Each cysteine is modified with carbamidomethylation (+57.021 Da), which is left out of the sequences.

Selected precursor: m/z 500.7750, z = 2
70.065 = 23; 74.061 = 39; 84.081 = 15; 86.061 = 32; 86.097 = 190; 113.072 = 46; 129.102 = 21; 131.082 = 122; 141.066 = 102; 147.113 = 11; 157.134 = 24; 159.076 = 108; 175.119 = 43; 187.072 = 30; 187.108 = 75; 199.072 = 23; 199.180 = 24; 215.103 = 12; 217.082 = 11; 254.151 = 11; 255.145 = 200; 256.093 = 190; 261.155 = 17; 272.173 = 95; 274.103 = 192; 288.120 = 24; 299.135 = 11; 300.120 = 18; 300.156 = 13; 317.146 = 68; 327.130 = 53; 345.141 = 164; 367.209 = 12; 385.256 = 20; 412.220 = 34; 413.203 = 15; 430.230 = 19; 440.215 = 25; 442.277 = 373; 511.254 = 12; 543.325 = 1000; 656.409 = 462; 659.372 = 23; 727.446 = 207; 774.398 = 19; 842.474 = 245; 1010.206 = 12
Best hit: GTDAITGLPR [secure]
PTMs: none; Chemical formula: C42H73N13O15; Monoisotopic mass: 999.5349 Da; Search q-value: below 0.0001; Precursor neutral mass: 999.535 Da; Order taken from the database: G1-T2
Fragment annotation: 70.065 [imm. P], 74.061 [imm. T], 86.097 [imm. L/I], 131.082 [a2], 141.066 [b2-H2O], 159.076 [b2], 175.119 [y1], 187.072 [int DA], 199.072 [int TD-H2O], 217.082 [int TD], 255.145 [y2-NH3], 256.093 [b3-H2O], 272.173 [y2], 274.103 [b3], 288.120 [int TDA], 300.156 [int DAI], 317.146 [a4], 327.130 [b4-H2O], 345.141 [b4], 385.256 [y3], 440.215 [b5-H2O], 442.277 [y4], 543.325 [y5], 656.409 [y6], 727.446 [y7], 842.474 [y8]

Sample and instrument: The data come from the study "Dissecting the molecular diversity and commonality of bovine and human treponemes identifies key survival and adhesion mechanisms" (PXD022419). The sample: organism: Treponema phagedenis; material: cell pellet. Digestion: trypsin. MS instrument: Q Exactive.